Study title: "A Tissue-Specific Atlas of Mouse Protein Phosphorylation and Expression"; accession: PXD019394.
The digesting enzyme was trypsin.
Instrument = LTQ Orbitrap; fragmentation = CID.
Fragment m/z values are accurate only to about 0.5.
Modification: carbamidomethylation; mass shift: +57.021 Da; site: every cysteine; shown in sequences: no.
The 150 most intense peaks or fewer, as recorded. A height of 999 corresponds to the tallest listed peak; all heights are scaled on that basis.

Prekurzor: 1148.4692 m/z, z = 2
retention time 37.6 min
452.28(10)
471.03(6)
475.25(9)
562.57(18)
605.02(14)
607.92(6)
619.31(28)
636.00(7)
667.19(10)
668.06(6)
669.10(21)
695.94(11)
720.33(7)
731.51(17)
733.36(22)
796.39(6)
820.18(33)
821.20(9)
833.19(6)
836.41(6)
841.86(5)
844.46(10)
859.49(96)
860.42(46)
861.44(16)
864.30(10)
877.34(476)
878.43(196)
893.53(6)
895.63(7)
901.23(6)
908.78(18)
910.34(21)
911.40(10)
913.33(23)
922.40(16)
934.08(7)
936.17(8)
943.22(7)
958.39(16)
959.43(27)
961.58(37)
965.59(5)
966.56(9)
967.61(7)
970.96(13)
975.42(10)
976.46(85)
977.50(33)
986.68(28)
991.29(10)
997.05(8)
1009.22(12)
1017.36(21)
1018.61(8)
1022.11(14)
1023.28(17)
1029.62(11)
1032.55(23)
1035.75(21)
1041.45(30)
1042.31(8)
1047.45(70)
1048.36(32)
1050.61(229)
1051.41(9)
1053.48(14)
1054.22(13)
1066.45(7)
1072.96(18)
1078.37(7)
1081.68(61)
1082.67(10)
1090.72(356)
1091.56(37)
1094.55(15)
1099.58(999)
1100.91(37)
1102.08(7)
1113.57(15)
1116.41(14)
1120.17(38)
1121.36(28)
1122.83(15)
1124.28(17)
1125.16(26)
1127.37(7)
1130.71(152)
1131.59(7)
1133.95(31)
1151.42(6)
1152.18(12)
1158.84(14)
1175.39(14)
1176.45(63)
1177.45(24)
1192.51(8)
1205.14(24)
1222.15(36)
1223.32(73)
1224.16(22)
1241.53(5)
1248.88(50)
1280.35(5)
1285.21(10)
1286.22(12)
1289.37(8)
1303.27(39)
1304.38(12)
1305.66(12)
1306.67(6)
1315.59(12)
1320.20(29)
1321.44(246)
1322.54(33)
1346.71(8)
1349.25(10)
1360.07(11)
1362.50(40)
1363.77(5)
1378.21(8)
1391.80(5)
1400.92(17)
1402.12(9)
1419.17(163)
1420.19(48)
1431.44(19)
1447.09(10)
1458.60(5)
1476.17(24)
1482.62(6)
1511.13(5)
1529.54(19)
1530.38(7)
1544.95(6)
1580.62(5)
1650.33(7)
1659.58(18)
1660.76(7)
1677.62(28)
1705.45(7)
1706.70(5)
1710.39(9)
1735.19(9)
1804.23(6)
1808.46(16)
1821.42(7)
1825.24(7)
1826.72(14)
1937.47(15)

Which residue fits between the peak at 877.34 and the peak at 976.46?
A residue mass of 99.07, that of valine (V), matches the observed gap of 99.12.

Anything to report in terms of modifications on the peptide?
Yes. Modification(s): phosphorylation on S5 and phosphorylation on S7.

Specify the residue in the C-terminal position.
Lysine (K).

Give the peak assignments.
y6+ (619.31), y7+ +N (733.36), y8+ +S (820.18), y9+ +G (877.34), y10+ +V (976.46), y11+ +A (1047.45), y12+ +E (1176.45), y14+ +GE (1362.50), y17++ +S[Phospho]ES[Phospho] (913.33), b9+ (1120.17), b11+ +EA (1320.20), b15+ (1677.62), y10-NH3+ (959.43), b6-H3PO4+ (669.10), b11-NH3+ (1303.27), b12-H3PO4+ (1321.44), p-H3PO4++ (1099.58), y8+ iso1 (821.20), y9+ iso1 (878.43), y10+ iso1 (977.50), y11+ iso1 (1048.36), b9+ iso1 (1121.36), y12+ iso1 (1177.45), b11-NH3+ iso1 (1304.38), b12-H3PO4+ iso1 (1322.54)

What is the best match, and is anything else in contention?
LLEDS[Phospho]ES[Phospho]GEEAVGSNGSSLQK - 0.99

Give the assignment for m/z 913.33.
It is y17++ at m/z 913.33: the last 17 residues (SESGEEAVGSNGSSLQK), charge 2+.